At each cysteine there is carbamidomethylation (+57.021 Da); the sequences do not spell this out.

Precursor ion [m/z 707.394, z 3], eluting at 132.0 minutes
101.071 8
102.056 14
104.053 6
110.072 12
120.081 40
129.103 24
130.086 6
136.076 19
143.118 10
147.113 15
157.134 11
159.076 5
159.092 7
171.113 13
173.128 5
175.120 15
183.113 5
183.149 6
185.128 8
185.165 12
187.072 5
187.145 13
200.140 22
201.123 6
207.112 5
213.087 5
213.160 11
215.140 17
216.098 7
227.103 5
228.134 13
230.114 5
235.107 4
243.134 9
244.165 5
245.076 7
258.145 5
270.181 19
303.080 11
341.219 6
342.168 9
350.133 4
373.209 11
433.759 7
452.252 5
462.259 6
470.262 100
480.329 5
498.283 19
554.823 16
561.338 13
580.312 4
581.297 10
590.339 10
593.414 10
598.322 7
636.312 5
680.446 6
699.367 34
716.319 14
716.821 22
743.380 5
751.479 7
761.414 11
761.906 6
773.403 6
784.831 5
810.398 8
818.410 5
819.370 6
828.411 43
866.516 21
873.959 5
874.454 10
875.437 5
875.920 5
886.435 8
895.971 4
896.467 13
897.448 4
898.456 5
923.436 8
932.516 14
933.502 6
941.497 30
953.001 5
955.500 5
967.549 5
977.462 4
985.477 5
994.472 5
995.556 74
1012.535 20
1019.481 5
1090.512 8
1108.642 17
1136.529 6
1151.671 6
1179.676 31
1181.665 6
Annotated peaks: y1+ +K 147.113, y3+ +PE 373.209, y4+ +P 470.262, y5+ +Q 598.322, y6+ +T 699.367, y7+ +E 828.411, y8+ +L 941.497, y9+ +A 1012.535, b4+ 480.329, b5+ +L 593.414, b6+ +S 680.446, b7+ +A 751.479, b8+ +D 866.516, b8++ 433.759, b9+ +E 995.556, b9++ 498.283, b10+ +L 1108.642, b10++ 554.823, b11+ +A 1179.676, b11++ 590.339, y1-H2O+ 129.103, y1-NH3+ 130.086, y2-H2O+ 258.145, y4-H2O+ 452.252, y5-H2O+ 580.312, y5-NH3+ 581.297, y7-H2O+ 810.398, b3-H2O++ 175.120, internal-LA-CO 157.134, internal-SA 159.076, internal-LS-CO 173.128, internal-LS-H2O 183.113, internal-LA 185.128, internal-AD 187.072, internal-LS 201.123, internal-EL-CO 215.140, internal-PE 227.103, internal-TQ 230.114, internal-EL 243.134, internal-DE 245.076, imm. Q 101.071, imm. E 102.056
Rank 1: RPLLLSADELALETQPPEK [0.99]
Theoretical neutral mass: 2119.1525 Da; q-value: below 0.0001; Protein match: Major facilitator superfamily domain-containing protein 4A (MFSD4A, Q8N468); Residues: 254-272; Organism: Homo sapiens; Observed mass: 2119.160 Da

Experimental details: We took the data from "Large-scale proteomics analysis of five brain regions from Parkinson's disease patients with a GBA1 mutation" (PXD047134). The sample material stems from Homo sapiens. Experimental condition: material: brain tissue; clinical group: idiopathic Parkinson's disease. Digestion: trypsin. These are HCD spectra acquired on Q Exactive HF.